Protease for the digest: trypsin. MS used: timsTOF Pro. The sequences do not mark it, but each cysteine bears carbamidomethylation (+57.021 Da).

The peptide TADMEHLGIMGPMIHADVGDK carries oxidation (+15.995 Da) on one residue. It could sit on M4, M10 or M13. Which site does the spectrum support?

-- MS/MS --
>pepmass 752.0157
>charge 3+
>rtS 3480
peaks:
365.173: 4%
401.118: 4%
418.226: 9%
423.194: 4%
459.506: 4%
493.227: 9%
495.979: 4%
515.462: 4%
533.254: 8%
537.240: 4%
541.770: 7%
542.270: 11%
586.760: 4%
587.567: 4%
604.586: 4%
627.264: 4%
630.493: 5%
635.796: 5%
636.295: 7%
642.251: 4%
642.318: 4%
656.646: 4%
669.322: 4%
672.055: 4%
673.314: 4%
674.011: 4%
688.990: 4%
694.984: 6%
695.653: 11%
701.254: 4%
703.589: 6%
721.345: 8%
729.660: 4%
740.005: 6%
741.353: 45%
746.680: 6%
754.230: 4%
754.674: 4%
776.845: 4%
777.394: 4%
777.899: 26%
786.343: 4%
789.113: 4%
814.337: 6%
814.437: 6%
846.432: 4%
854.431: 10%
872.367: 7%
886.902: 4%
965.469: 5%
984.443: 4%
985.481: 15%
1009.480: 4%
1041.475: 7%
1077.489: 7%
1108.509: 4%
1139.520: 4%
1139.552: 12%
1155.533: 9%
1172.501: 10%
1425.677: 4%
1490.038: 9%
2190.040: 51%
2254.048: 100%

The site that agrees with y12++ at 635.796, b6 at 701.254 and b7 at 814.337 is M4 and not M10. The signal assigned to y9 at 985.481, y11 at 1139.552 and b11 at 1172.501 is compatible with M4 and not with M13. The modification sits at M4, so the peptide is TADM[+15.9949]EHLGIMGPMIHADVGDK.

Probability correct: 99%
Peak assignments: 418.226 y4 | 533.254 y5 | 741.353 y7 | 854.431 y8 | 985.481 y9 | 541.770 y10++ | 1139.552 y11 | 635.796 y12++ | 777.394 y15++ | 1041.475 y19++ | 701.254 b6 | 814.337 b7 | 984.443 b9 | 1172.501 b11 | 586.760 b11++ | 1009.480 y19-CH4SO++ | 1108.509 b11-CH4SO | 786.343 a7